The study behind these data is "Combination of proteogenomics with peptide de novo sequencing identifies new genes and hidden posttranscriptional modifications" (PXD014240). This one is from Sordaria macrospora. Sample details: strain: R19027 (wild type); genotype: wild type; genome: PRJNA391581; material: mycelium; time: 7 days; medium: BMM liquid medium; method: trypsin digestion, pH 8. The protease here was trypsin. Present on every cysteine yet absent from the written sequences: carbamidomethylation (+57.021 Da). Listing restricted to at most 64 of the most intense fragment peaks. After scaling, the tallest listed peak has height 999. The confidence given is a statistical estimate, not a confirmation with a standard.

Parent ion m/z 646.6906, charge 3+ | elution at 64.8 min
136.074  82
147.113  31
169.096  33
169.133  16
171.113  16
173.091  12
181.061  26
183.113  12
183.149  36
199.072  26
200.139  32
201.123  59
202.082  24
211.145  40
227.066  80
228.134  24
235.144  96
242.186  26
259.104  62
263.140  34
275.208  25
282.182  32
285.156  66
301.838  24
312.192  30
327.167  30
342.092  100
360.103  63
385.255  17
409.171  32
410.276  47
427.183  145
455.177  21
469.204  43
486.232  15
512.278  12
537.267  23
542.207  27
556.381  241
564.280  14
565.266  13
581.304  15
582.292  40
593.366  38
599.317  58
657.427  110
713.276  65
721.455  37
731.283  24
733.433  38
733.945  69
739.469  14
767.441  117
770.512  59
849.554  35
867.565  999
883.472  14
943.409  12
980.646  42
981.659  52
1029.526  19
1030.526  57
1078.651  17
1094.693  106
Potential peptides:
1) EDDISNGLNLPLTPALKK | near certain, 99%
PTMs: none
Monoisotopic mass: 1937.0470 Da
Precursor error: +1.6 ppm
Matched intensity: 69%
Cleavages seen: 11 of 17
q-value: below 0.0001
Protein match: Glutamate decarboxylase (SMACR_12755, A0A8S8ZNC3)
Protein positions: 10-27
Order not shown by the fragments: E1-D3, S5-G7, P14-L16
Ions assigned: y(1) (147.113) | y(2) (275.208) | y(5) (556.381) | y(6) (657.427) | y(7) (770.512) | y(8) (867.565) | y(9) (980.646) | y(10) (1094.693) | y(14)(2+) (733.433) | b(3) (360.103) | b(7) (731.283) | y(8)-18 (849.554) | b(2)-18 (227.066) | b(3)-18 (342.092) | b(4)-18 (455.177) | b(5)-18 (542.207) | b(7)-18 (713.276) | internal-PA (169.096) | internal-GL (171.113) | internal-IS-18 (183.113) | internal-LP-28 (183.149) | internal-LN-28 (200.139) | internal-IS (201.123) | internal-SN (202.082) | internal-LP (211.145) | internal-LN (228.134) | internal-LK (242.186) | internal-SNG (259.104) | internal-PAL (282.182) | internal-NGL (285.156) | internal-PLT (312.192) | internal-PALK (410.276) | internal-PLTPAL (593.366)